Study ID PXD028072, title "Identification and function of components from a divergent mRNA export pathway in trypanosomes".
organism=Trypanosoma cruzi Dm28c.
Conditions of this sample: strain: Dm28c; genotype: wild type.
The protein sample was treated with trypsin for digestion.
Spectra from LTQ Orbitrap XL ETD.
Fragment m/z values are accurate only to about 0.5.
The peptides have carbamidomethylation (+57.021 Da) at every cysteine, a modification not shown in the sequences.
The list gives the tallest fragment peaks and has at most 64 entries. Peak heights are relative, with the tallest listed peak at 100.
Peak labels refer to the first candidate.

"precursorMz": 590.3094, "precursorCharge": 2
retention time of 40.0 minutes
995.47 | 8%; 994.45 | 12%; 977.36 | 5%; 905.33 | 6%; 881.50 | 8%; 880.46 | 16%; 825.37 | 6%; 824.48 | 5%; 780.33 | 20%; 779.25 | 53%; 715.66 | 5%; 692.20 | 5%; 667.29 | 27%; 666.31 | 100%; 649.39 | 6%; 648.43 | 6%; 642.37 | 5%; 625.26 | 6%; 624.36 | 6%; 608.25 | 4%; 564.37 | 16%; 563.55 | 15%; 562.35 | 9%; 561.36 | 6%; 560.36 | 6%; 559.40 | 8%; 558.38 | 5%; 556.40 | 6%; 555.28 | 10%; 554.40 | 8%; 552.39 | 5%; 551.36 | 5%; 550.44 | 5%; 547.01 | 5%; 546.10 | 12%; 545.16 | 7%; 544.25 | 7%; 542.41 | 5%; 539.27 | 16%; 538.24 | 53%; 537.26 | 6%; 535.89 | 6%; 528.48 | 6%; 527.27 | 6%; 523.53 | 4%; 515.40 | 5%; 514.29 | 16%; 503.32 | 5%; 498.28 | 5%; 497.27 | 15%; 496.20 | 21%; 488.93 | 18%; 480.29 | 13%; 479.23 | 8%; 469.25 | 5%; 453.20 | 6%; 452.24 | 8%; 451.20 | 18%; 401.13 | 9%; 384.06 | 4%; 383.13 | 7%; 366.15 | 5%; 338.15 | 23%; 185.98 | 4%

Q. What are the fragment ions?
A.
- 185.98: b2
- 338.15: y2
- 383.13: b4-18
- 401.13: b4
- 451.20: y3
- 488.93: y8-18^2+
- 496.20: b5-18
- 514.29: b5
- 515.40: b5 isotope
- 538.24: y4
- 539.27: y4 isotope
- 555.28: y9^2+
- 624.36: b6-18
- 625.26: b6-17
- 642.37: b6
- 666.31: y5
- 667.29: y5 isotope
- 779.25: y6
- 780.33: y6 isotope
- 825.37: b8-17
- 880.46: y7
- 881.50: y7 isotope
- 994.45: y8
- 995.47: y8 isotope

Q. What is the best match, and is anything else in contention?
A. ANNTIQSLYR (0.99)

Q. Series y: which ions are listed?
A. y2, y3, y4, y5, y6, y7, y8 and y9.

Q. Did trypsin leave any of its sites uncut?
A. Count: 0.

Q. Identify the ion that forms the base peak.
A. m/z 666.31: y5, the last 5 residues (QSLYR), charge 1+.

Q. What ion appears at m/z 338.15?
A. That's y2 at m/z 338.15, in other words the last 2 residues (YR), charge 1+.